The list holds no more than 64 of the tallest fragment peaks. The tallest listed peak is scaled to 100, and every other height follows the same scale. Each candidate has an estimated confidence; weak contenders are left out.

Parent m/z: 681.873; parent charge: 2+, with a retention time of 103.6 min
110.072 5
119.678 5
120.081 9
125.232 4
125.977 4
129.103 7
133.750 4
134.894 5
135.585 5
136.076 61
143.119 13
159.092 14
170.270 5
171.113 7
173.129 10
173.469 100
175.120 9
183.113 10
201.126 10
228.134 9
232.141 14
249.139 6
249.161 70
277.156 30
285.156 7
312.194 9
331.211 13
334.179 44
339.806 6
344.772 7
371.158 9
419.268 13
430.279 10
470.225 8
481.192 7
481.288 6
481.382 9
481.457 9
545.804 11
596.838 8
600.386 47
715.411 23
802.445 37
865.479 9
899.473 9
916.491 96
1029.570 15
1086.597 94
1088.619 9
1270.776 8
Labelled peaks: 136.076 is immonium Y; 143.119 is LG-CO internal; 171.113 is LG internal; 175.120 is y_1+; 228.134 is IN internal; 232.141 is y_2+; 249.161 is a_2+; 277.156 is b_2+; 285.156 is GIN internal; 331.211 is y_3+; 334.179 is b_3+; 430.279 is y_4+; 600.386 is y_6+; 715.411 is y_7+; 802.445 is y_8+; 916.491 is y_9+; 1029.570 is y_10+; 1086.597 is y_11+
Possible peptides:
#1 YLGINSDGLVVGR - 99%
Bond coverage: 10 of 12; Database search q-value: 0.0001; Precursor neutral mass: 1361.731 Da; Residues the ladder does not order: Y1-L2, G8-L9

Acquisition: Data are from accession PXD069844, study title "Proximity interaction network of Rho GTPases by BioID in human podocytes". Sampled organism(s): Homo sapiens. Conditions of this sample: material: immortalized podocytes, streptavidin pulldown; treatment: BioID bait Rac1; genotype: wild type. Digestion enzyme: trypsin. The instrument used was Orbitrap Fusion.